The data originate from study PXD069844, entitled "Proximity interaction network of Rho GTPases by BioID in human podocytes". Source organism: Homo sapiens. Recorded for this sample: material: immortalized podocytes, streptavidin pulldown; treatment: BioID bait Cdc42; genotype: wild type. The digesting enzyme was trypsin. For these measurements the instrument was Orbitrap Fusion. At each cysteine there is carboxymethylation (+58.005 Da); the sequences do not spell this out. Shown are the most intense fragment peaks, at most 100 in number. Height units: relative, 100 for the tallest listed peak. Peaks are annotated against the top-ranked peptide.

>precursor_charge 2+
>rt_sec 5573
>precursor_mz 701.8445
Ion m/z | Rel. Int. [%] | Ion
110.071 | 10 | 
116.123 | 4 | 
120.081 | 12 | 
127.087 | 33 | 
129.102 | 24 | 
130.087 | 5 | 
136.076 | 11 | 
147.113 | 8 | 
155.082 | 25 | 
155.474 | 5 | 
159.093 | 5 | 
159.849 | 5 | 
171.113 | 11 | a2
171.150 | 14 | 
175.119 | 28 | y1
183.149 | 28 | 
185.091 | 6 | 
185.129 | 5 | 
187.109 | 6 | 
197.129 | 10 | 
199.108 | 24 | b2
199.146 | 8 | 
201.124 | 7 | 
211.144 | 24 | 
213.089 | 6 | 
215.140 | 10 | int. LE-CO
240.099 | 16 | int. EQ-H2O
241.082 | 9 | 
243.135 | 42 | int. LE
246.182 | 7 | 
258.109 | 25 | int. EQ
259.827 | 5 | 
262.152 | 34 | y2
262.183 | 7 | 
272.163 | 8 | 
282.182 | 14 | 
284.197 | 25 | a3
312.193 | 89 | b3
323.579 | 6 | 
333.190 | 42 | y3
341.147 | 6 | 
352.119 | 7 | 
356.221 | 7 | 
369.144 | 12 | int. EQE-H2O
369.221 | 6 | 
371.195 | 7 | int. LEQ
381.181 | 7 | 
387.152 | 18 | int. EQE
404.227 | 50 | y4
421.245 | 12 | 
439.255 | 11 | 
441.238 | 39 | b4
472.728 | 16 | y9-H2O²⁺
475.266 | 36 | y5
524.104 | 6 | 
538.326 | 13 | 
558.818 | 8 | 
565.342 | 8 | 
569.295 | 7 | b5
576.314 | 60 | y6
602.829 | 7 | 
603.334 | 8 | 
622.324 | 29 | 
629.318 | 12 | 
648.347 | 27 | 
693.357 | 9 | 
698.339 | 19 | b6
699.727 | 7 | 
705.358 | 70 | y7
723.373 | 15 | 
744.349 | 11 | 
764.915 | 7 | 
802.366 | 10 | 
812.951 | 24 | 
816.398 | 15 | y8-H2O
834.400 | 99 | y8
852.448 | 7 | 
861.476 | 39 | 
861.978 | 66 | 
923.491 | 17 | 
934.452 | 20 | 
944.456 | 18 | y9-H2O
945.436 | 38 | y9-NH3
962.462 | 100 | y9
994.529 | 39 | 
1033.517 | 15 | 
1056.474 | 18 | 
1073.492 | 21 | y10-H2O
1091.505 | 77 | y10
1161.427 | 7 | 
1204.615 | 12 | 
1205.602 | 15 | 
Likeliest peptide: [Formyl]-AVLEQEETAAASR 90%
PTMs: formylation on the N-terminus | Monoisotopic mass: 1401.6736 Da | Share of listed intensity explained: 56% | Backbone bonds with an ion: 11 of 12 | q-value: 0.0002 | Protein: Band 4.1-like protein 3 (EPB41L3, Q9Y2J2) | Location: 912-924 | Taxon: Homo sapiens | Measured neutral mass: 1401.674 Da